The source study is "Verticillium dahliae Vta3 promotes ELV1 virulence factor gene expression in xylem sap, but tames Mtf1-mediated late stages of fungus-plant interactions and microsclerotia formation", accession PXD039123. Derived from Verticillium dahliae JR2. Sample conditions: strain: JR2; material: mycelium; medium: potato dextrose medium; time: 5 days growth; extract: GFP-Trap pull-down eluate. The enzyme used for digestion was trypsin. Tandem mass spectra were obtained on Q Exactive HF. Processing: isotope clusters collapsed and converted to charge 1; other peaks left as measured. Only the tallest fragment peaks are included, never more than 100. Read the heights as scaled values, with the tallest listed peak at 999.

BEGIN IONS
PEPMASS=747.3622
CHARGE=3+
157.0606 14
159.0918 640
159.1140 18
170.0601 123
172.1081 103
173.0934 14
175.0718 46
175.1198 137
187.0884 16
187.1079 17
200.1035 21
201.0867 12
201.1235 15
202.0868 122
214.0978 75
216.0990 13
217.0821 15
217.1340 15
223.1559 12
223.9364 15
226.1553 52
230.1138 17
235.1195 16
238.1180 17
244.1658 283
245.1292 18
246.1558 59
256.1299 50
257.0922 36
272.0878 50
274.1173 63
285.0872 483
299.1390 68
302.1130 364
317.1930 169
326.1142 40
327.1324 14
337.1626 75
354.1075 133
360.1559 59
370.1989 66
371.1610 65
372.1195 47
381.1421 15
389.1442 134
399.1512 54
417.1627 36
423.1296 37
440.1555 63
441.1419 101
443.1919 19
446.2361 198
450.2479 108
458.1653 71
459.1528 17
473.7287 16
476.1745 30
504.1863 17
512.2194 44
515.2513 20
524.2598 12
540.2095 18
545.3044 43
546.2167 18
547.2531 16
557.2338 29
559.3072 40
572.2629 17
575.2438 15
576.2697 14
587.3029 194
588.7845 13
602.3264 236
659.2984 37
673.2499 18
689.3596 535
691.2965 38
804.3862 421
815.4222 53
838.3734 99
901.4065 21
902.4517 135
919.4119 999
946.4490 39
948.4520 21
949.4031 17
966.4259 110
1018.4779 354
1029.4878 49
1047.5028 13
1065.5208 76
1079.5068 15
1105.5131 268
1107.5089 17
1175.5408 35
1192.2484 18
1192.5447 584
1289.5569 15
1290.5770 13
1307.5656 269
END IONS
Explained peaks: {"y2+": 244.1658, "b5+": 587.3029, "y8+": 902.4517, "b4+": 450.2479, "y9+": 1065.5208, "b3+": 337.1626, "y7+": 815.4222, "y2-H2O+": 226.1553, "b9-H2O+": 1029.4878, "a5+": 559.3072, "b8+": 946.4490, "b10+": 1175.5408, "b9-H2O++": 515.2513, "b8++": 473.7287, "y10-NH3++": 588.7845, "b9+": 1047.5028, "b9++": 524.2598}
Match: AAH(cam)IHPFDTQYSSQENIPK
Match confidence: doubtful
Close rivals: (cam)-AAHIHPFDTQYSSQENIPK (doubtful)
These differ only in where the modification sits.